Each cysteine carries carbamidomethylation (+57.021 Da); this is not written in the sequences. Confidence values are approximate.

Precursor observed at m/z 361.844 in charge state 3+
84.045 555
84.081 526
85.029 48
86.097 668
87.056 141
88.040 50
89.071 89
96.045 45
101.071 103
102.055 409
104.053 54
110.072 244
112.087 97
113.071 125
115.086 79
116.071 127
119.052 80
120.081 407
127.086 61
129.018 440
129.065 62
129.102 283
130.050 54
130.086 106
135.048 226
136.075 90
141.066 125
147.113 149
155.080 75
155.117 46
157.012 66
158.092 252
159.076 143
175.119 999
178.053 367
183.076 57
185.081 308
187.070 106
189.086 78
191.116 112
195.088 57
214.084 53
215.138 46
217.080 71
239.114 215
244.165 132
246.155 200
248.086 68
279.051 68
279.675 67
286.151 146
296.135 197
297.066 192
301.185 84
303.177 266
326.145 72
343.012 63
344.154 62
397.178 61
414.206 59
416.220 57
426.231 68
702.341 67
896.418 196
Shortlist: {"THGLNEEQR": "probable"}
PTMs: none
Elemental formula: C43H70N16O17
Calculated monoisotopic mass: 1082.5105 Da
Cleavages seen: 4 of 8
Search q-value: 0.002
From protein: Importin 7 (Predicted), isoform CRA_c (Ipo7, A6I801)
Species: Rattus norvegicus
Termini: one end was not made by the enzyme
Ion assignments:
| m/z | ion |
|---|---|
| 175.119 | y1 |
| 303.177 | y2 |
| 239.114 | b2 |
| 296.135 | b3 |
| 158.092 | y1-NH3 |
| 286.151 | y2-NH3 |
| 414.206 | y3-H2O |
| 84.045 | imm. E-H2O |
| 86.097 | imm. L/I |
| 87.056 | imm. N |
| 101.071 | imm. Q |
| 102.055 | imm. E |
| 110.072 | imm. H |
| 112.087 | imm. R-NH3 |

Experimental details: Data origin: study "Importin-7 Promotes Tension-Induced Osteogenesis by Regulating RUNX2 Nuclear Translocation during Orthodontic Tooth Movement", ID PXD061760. Taxon: Rattus norvegicus. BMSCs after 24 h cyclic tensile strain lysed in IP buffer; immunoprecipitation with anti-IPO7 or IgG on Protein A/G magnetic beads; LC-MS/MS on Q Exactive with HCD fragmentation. The sample: material: bone marrow mesenchymal stem cells (lysate); pull-down: anti-IPO7 antibody; extract: immunoprecipitate. Proteolysis: trypsin. Spectrometer: Q Exactive. Fragment m/z values are singly charged equivalents where a charge could be assigned, and as recorded otherwise.